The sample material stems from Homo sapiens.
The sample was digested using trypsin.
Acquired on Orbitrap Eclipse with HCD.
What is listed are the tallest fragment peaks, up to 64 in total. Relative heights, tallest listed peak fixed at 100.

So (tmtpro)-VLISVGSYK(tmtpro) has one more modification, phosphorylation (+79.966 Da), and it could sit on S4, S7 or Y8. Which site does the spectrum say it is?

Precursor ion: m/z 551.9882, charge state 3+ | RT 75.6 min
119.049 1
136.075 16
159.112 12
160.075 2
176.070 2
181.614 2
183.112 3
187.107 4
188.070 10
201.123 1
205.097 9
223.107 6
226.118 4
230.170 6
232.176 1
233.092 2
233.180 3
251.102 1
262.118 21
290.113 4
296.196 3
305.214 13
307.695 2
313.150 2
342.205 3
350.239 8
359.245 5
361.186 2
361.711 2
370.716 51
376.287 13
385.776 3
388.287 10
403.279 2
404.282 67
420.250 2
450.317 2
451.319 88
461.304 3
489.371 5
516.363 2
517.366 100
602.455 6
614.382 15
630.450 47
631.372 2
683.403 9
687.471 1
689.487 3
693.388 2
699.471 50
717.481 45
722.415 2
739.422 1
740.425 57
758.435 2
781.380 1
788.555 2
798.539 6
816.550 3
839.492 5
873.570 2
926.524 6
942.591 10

Assigned site S7: (tmtpro)-VLISVGS(ph)YK(tmtpro). The ions y2++ at 307.695 and y2 at 614.382 fit S7 and not Y8. A modification at S7 accounts for b4 at 717.481, b5 at 816.550 and b6 at 873.570, whereas one at S4 does not.

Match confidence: confident
Peaks accounted for:
136.075,Imm-Y
159.112,int(SV-CO)
183.112,int(IS-H2O)
187.107,int(SV)
201.123,int(IS)
305.214,intact tag
307.695,y2++
342.205,y3-H3PO4++
370.716,y4-H3PO4++
376.287,a1
404.282,b1
420.250,y5-H3PO4++
451.319,y1
489.371,a2
517.366,b2
602.455,a3
614.382,y2
630.450,b3
683.403,y3-H3PO4
689.487,a4
699.471,b4-H2O
717.481,b4
740.425,y4-H3PO4
781.380,y3
788.555,a5
798.539,b5-H2O
816.550,b5
839.492,y5-H3PO4
873.570,b6
926.524,y6-H3PO4
942.591,b7-H3PO4